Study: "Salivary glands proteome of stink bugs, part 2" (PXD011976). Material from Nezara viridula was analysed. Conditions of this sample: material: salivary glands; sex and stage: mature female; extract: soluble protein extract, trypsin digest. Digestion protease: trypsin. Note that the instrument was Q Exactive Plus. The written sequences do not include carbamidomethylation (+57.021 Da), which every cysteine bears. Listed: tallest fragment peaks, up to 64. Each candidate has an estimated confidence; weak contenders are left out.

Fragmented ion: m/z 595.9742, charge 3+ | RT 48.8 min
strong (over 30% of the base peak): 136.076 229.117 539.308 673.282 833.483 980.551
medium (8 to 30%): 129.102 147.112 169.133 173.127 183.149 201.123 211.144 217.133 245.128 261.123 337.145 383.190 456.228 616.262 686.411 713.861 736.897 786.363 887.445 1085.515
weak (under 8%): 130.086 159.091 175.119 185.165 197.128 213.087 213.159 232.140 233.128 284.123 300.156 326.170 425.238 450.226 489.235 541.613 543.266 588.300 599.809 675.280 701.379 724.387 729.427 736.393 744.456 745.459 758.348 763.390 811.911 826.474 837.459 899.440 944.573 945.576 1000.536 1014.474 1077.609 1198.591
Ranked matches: {"YPVEVIADLIGCSHGR": "probable"}
Mods: only the fixed ones
Elemental formula: C78H124N22O24S
Error: +7.2 ppm
Bonds covered: 14 of 15
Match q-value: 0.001
Protein match: Lipase domain-containing protein (NEZAVI_LOCUS15200, A0A9P0HT25)
Residues: 318-333
Species: Nezara viridula
Ions assigned: y1 175.119, y2 232.140, y4 456.228, y5 616.262, y6 673.282, y6(2+) 337.145, y7 786.363, y8 899.440, y8(2+) 450.226, y9 1014.474, y10 1085.515, y10(2+) 543.266, y11 1198.591, y11(2+) 599.809, y13(2+) 713.861, y14(2+) 763.390, y15(2+) 811.911, y15(3+) 541.613, b2 261.123, b4 489.235, b5 588.300, b6 701.379, b8 887.445, b9 1000.536, a2 233.128, internal PV-28 169.133, internal VI-28 185.165, internal PV 197.128, internal VE-28 201.123, internal VI 213.159, internal VE 229.117, internal IAD 300.156, internal PVE 326.170, internal PVEV 425.238, imm. Y 136.076